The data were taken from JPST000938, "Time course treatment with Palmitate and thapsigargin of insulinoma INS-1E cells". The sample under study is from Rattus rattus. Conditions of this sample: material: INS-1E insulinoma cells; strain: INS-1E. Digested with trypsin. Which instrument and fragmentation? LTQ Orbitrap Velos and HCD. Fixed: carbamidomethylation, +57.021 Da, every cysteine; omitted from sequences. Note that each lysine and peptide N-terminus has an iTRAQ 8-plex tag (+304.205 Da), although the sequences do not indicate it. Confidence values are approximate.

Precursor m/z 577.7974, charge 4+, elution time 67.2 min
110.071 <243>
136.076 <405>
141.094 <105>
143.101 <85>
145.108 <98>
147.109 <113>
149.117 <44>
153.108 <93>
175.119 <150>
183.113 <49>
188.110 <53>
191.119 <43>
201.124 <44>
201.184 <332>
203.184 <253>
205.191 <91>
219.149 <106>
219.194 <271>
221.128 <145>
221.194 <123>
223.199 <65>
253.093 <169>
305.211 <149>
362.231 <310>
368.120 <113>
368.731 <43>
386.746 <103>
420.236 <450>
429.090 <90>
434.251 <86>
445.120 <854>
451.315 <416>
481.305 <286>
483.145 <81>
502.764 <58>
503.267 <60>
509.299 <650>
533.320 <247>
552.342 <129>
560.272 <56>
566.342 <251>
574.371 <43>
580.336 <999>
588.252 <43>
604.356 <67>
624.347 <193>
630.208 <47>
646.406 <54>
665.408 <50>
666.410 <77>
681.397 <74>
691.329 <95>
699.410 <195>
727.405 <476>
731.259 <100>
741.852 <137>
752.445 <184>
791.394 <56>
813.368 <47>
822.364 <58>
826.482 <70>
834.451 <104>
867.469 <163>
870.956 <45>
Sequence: GFAFVTFDDHDSVDK, probability 0.99
Modified residues: only the fixed ones
Monoisotopic mass: 2307.1633 Da
Precursor mass error: -1.2 ppm
Share of listed intensity explained: 51%
Backbone bonds with an ion: 13 of 14
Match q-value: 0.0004
Order taken from the database: F7-D8
Peaks accounted for: imm. H at 110.071, int. VT-18 at 183.113, int. VT at 201.124, int. DH at 253.093, tag ion at 305.211, b1 at 362.231, int. DDH at 368.120, y1 at 451.315, a2 at 481.305, int. DDHD at 483.145, y6^2 at 502.764, y6^2 isotope at 503.267, b2 at 509.299, a3 at 552.342, y7^2 at 560.272, y2 at 566.342, b3 at 580.336, y3 at 665.408, y9^2 at 691.329, a4 at 699.410, b4 at 727.405, y10^2 at 741.852, y4 at 752.445, y11^2 at 791.394, b12-18^2 at 813.368, b12^2 at 822.364, b5 at 826.482, y5 at 867.469